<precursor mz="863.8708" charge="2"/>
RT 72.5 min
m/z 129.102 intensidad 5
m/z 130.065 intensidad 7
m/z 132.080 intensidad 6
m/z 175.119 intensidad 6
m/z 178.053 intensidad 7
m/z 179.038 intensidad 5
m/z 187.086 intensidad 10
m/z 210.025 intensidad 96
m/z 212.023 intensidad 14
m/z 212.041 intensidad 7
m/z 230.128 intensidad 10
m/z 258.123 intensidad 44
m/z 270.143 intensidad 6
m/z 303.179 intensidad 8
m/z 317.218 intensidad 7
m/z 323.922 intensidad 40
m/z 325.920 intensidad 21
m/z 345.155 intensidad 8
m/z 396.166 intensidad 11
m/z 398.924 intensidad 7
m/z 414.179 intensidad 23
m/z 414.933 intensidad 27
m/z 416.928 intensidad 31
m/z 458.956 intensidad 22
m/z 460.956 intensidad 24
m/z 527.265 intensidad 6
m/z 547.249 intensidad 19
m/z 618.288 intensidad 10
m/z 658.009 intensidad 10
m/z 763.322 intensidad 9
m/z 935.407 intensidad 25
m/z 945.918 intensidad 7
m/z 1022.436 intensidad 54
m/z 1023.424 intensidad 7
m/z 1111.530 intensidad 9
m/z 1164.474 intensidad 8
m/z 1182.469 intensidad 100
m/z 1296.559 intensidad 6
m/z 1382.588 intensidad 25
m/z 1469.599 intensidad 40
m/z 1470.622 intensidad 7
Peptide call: AWSSIC[+57.0215]SATTDDEQR 99%
Calculated monoisotopic mass: 1725.7264 Da
Precursor mass error: +0.4 ppm
Matched intensity: 43%
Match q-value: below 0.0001
Protein match: Pyoverdine synthetase D (pvdD, Q9I182)
Protein positions: 2317-2331
Species: Pseudomonas aeruginosa
Precursor neutral mass: 1725.727 Da
Identified fragments:
ion	m/z
y1 +R	175.119
y2 +Q	303.179
y4 +DE	547.249
y6 +TD	763.322
y8 +AT	935.407
y9 +S	1022.436
y10 +C[+57.0215]	1182.469
y12 +SI	1382.588
b2 +AW	258.123
b3 +S	345.155
b4-H2O	414.179
b5-H2O	527.265
a2	230.128

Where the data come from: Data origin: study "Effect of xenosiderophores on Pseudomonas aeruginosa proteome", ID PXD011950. The specimen is from Pseudomonas aeruginosa PAO1. Cells lysed by sonication; protein precipitated with ammonium acetate in methanol, reduced, alkylated and digested with trypsin; nanoLC-MS/MS on an EASY-nLC 1000 with a Q Exactive Plus, label-free shotgun proteomics. Recorded for this sample: strain: PAO1; material: cell lysate; medium: iron-starvation medium. For digestion, trypsin was used.